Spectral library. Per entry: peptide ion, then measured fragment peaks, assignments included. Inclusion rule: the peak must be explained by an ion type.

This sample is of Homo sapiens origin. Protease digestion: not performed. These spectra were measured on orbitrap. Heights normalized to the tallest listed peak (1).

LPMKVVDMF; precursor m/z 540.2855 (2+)
<peaks>
166.086,1.00 "y1"
86.097,0.88 "immonium L/I"
120.081,0.72 "immonium F"
966.481,0.61 "y8"
104.054,0.33 "immonium M"
869.422,0.17 "y7"
183.150,0.11 "a2"
783.446,0.10 "b7"
456.265,0.07 "int(PMKV)"
670.359,0.07 "int(PMKVVD)"
668.415,0.07 "b6"
738.382,0.06 "y6"
297.128,0.04 "y2"
211.145,0.04 "b2"
84.082,0.04 "immonium K-17"
247.075,0.04 "int(DM)"
357.197,0.03 "int(PMK)"
</peaks>
Assignment confidence: 99%

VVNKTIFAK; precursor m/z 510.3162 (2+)
<peaks>
86.097,1.00 "immonium L/I"
129.102,0.66 "y1-18"
72.082,0.55 "immonium V"
920.562,0.38 "y8"
821.487,0.35 "y7"
171.149,0.34 "a2"
147.113,0.28 "y1"
84.081,0.28 "immonium K-17"
579.350,0.18 "y5"
199.144,0.13 "b2"
120.081,0.13 "immonium F"
130.086,0.10 "y1-17"
365.218,0.05 "y3"
218.150,0.04 "y2"
</peaks>
Assignment confidence: 99%

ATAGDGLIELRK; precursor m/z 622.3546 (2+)
<peaks>
1071.616,1.00 "y10"
1243.702,0.91 "prec"
1000.580,0.58 "y9"
828.531,0.53 "y7"
658.426,0.34 "y5"
1172.663,0.22 "y11"
545.341,0.20 "y4"
173.092,0.19 "b2"
145.097,0.16 "a2"
943.553,0.15 "y8"
155.082,0.14 "b2-18"
226.119,0.13 "b3-18"
416.298,0.11 "y3"
771.510,0.08 "y6"
303.214,0.03 "y2"
568.275,0.03 "b7-18"
416.178,0.03 "b5"
244.093,0.03 "int(AGD)"
</peaks>
Assignment confidence: 99%

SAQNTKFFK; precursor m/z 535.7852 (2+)
<peaks>
1070.556,1.00 "prec"
129.102,0.87 "y1-18"
147.113,0.82 "y1"
784.434,0.82 "y6"
101.072,0.71 "immonium Q"
448.239,0.59 "y7-17^2"
159.076,0.59 "b2"
84.082,0.41 "immonium K-17"
912.491,0.34 "y7"
130.087,0.34 "y1-17"
670.396,0.34 "y5"
441.250,0.33 "y3"
120.081,0.28 "immonium F"
447.745,0.27 "y7-18^2"
895.467,0.22 "y7-17"
294.181,0.21 "y2"
84.045,0.14 "immonium Q-17"
87.056,0.13 "immonium N"
491.265,0.09 "int(NTKF)"
569.347,0.08 "y4"
</peaks>
Assignment confidence: 99%